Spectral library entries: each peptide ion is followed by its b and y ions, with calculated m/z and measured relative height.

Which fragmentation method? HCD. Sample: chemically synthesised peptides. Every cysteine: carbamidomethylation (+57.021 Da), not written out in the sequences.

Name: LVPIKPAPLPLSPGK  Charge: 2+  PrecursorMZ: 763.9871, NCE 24
147.113	2	y1
213.160	4	b2
301.187	10	y3
310.213	3	b3
388.219	2	y4
423.297	2	b4
552.842	9	y11(2+)
598.356	4	y6
657.911	100	y13(2+)
707.445	2	y14(2+)
808.493	3	y8
929.618	1	b9
976.583	41	y10
1104.678	4	y11
1139.755	2	b11
1226.787	2	b12
1314.814	7	y13

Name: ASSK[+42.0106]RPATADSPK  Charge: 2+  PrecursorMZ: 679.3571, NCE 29
147.113	12	y1
159.076	1	b2
244.166	91	y2
331.198	72	y3
446.225	6	y4
514.262	5	b10(2+)
517.262	5	y5
556.807	1	y10(2+)
557.778	7	b11(2+)
572.315	17	b5
600.323	9	y11(2+)
606.304	3	b12(2+)
618.309	2	y6
643.839	8	y12(2+)
740.405	5	b7
786.399	23	y8
841.453	6	b8
912.490	8	b9
942.500	2	y9
1027.517	100	b10
1114.549	79	b11

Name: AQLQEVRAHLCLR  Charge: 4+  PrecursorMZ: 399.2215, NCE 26
175.119	3	y1
200.103	20	b2
281.163	5	y4(2+)
288.203	2	y2
342.199	13	y8(3+)
349.692	3	y5(2+)
385.211	6	y6(2+)
427.900	12	y10(3+)
448.234	15	y3
463.261	8	y7(2+)
465.594	53	y11(3+)
508.281	2	y12(3+)
512.795	27	y8(2+)
561.318	14	y4
577.317	100	y9(2+)
641.346	77	y10(2+)
697.888	2	y11(2+)
698.377	4	y5
769.414	2	y6

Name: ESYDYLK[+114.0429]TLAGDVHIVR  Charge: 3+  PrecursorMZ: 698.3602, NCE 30
175.119	19	y1
217.082	14	b2
262.669	21	y4(2+)
274.187	15	y2
312.203	24	y5(2+)
369.716	5	y6(2+)
387.271	21	y3
398.227	17	y7(2+)
433.746	32	y8(2+)
490.288	17	y9(2+)
495.172	7	b4
524.330	32	y4
540.812	25	y10(2+)
623.399	31	y5
658.235	4	b5
661.881	58	y11(2+)
718.423	34	y12(2+)
738.426	12	y6
771.320	5	b6
795.447	80	y7
799.954	21	y13(2+)
857.468	20	y14(2+)
866.484	100	y8
938.999	14	y15(2+)
979.568	31	y9
982.515	5	y16(2+)
1013.457	3	b7
1080.616	45	y10
1322.754	4	y11

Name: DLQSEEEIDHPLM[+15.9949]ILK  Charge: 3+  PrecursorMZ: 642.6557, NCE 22
147.113	2	y1
229.118	32	b2
357.177	15	b3
434.260	1	y7(2+)
444.209	3	b4
491.773	2	y8(2+)
548.315	5	y9(2+)
612.836	6	y10(2+)
677.358	14	y11(2+)
730.453	2	y6
741.879	14	y12(2+)
785.395	100	y13(2+)
849.424	58	y14(2+)
867.512	1	y7

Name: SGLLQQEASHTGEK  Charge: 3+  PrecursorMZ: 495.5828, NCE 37
145.061	25	b2
147.113	35	y1
258.145	100	b3
276.155	6	y2
286.145	10	y5(2+)
329.661	6	y6(2+)
333.177	31	y3
365.180	12	y7(2+)
371.229	9	b4
429.701	5	y8(2+)
434.225	63	y4
493.731	5	y9(2+)
557.760	6	y10(2+)
571.283	39	y5
614.302	8	y11(2+)
658.315	57	y6
729.353	63	y7
858.395	56	y8
986.454	40	y9
1114.512	6	y10

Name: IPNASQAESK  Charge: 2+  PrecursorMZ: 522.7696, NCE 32
147.113	3	y1
211.144	5	b2
234.145	16	y2
363.187	5	y3
434.225	6	y4
466.228	100	y9(2+)
562.283	3	y5
649.315	15	y6
720.352	24	y7
811.394	2	b8
834.395	39	y8
931.448	27	y9

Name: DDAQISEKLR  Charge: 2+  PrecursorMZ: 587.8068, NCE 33
175.119	17	y1
231.061	41	b2
288.203	8	y2
302.098	30	b3
316.690	2	y5(2+)
373.232	5	y6(2+)
416.298	13	y3
430.157	27	b4
437.261	7	y7(2+)
472.780	26	y8(2+)
530.293	9	y9(2+)
543.241	7	b5
545.341	12	y4
632.373	100	y5
745.457	75	y6
873.515	21	y7
944.552	8	y8
1000.495	2	b9

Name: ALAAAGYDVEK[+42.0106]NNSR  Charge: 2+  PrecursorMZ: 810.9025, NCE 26
175.119	3	y1
185.128	20	b2
256.166	41	b3
262.151	5	y2
327.203	33	b4
376.194	6	y3
398.240	17	b5
455.261	9	b6
490.237	15	y4
583.775	3	y9(2+)
612.286	4	y10(2+)
618.325	6	b7
647.805	8	y11(2+)
660.342	19	y5
683.323	12	y12(2+)
718.842	10	y13(2+)
733.352	6	b8
775.384	2	y14(2+)
789.385	36	y6
832.420	4	b9
888.453	24	y7
1003.480	54	y8
1131.568	2	b11
1166.544	31	y9
1223.565	100	y10
1294.602	52	y11
1365.639	14	y12
1436.676	9	y13

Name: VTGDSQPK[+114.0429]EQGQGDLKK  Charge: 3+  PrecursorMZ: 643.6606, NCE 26
147.113	2	y1
201.123	19	b2
373.172	2	b4
388.292	2	y3
588.262	2	b6
671.360	24	y11(2+)
735.389	1	y12(2+)
745.420	3	y7
778.905	13	y13(2+)
836.418	7	y14(2+)
864.929	100	y15(2+)
873.479	1	y8
915.453	54	y16(2+)
1002.521	2	y9

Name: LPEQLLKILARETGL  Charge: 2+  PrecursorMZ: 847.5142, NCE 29
211.144	22	b2
468.245	33	b4
581.329	22	b5
646.352	22	y6
677.924	22	y12(2+)
694.413	22	b6
753.456	11	b13(2+)
759.436	33	y7
790.972	100	y14(2+)
872.520	44	y8
935.592	11	b8
1000.615	44	y9
1113.699	44	y10
1226.783	22	y11

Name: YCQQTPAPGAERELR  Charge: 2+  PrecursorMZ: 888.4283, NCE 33
175.119	73	y1
288.203	100	y2
324.101	58	b2
417.246	15	y3
452.160	35	b3
464.254	6	y8(2+)
548.299	51	y10(2+)
573.347	28	y4
580.218	15	b4
598.823	22	y11(2+)
662.852	6	y12(2+)
681.266	27	b5
726.881	30	y13(2+)
806.897	27	y14(2+)
927.501	30	y8
1095.591	67	y10
1196.638	14	y11
1452.755	4	y13
1488.654	27	b13

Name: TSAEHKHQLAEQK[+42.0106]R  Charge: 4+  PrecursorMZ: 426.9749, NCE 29
173.116	2	y2(2+)
175.119	37	y1
189.087	28	b2
225.126	4	y5(3+)
237.145	3	y3(2+)
337.185	3	y5(2+)
344.846	3	b9(3+)
345.224	69	y2
368.525	6	b10(3+)
439.578	14	y10(3+)
460.223	11	b8(2+)
473.283	97	y3
482.592	3	y11(3+)
506.271	38	y12(3+)
516.765	12	b9(2+)
526.286	10	y8(2+)
535.281	88	y13(3+)
552.283	23	b10(2+)
590.333	9	y9(2+)
602.326	100	y4
616.805	13	b11(2+)
658.863	16	y10(2+)
673.363	79	y5
723.384	11	y11(2+)
786.447	24	y6
914.505	8	y7
1051.564	2	y8

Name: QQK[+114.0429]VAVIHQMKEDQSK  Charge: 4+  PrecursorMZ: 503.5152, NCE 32
147.113	15	y1
234.145	17	y2
257.124	9	b2
362.203	18	y3
367.688	3	y6(2+)
377.513	9	y9(3+)
415.208	7	y10(3+)
448.231	5	y11(3+)
471.910	12	y12(3+)
477.230	37	y4
497.237	9	y8(2+)
499.262	20	b3
565.767	100	y9(2+)
606.273	28	y5
622.309	66	y10(2+)
639.343	5	b10(2+)
671.843	38	y11(2+)
707.361	72	y12(2+)
734.368	18	y6
756.896	11	y13(2+)
865.408	22	y7
993.467	22	y8
1130.526	8	y9